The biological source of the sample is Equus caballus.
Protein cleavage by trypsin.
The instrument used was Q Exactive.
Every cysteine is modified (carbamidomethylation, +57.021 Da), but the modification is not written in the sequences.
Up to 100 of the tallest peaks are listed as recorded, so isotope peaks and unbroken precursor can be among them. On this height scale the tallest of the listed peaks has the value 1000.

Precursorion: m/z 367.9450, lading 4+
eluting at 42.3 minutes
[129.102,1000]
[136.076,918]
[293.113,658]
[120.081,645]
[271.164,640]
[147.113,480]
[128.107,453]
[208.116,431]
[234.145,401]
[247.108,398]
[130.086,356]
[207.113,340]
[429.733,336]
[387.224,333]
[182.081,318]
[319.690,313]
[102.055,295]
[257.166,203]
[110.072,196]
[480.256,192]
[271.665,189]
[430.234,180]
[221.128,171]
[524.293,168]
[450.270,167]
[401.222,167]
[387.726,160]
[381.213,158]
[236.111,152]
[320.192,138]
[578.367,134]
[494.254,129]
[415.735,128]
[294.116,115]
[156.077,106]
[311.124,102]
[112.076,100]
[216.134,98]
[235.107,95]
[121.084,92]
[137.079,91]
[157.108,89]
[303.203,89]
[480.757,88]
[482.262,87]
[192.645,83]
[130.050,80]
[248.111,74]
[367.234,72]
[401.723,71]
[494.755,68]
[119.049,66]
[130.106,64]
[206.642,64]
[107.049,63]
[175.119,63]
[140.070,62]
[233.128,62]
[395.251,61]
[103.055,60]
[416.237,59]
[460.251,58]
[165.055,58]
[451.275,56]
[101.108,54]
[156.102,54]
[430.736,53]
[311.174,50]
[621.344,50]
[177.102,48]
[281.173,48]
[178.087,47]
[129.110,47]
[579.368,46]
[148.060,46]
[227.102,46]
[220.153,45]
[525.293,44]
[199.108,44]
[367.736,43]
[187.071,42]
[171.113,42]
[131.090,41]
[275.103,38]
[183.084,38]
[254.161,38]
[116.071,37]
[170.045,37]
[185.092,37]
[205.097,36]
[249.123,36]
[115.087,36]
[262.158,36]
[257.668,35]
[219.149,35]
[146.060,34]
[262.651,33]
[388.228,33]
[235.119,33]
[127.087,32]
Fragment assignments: y1 +K = 147.11; y2 +S = 234.15; y3 +F = 381.21; y4 +T = 482.26; b2(2+) +RR = 157.11; b3(2+) +V = 206.64; b4(2+) +E = 271.16; b5(2+) +P = 319.69; b6(2+) +Y = 401.22; b7(2+) +G = 429.73; b8(2+) +E = 494.25; y1-H2O = 129.10; y1-NH3 = 130.09; y2-H2O = 216.13; b3-NH3 = 395.25; b4-NH3 = 524.29; b4-H2O(2+) = 262.16; b4-NH3(2+) = 262.65; b5-NH3 = 621.34; b5-NH3(2+) = 311.17; Imm-K = 101.11; Imm-E = 102.06; Imm-F = 120.08; Imm-Y = 136.08; Imm-F isotope = 121.08; y1-NH3 isotope = 131.09; Imm-Y isotope = 137.08; b4(2+) isotope = 271.67; b5(2+) isotope = 320.19; b6(2+) isotope = 401.72; b7(2+) isotope = 430.23; b7(2+) 2nd isotope = 430.74; b8(2+) isotope = 494.76; b4-NH3 isotope = 525.29
Proposed sequence: RRVEPYGETFSK 0.99
Modifications: none; Elemental formula: C65H101N19O20; Theoretical neutral mass: 1467.7470 Da; Error: +2.6 ppm; Explained intensity: 51%; Cleavages seen: 10 of 11; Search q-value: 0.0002; Neutral mass: 1467.751 Da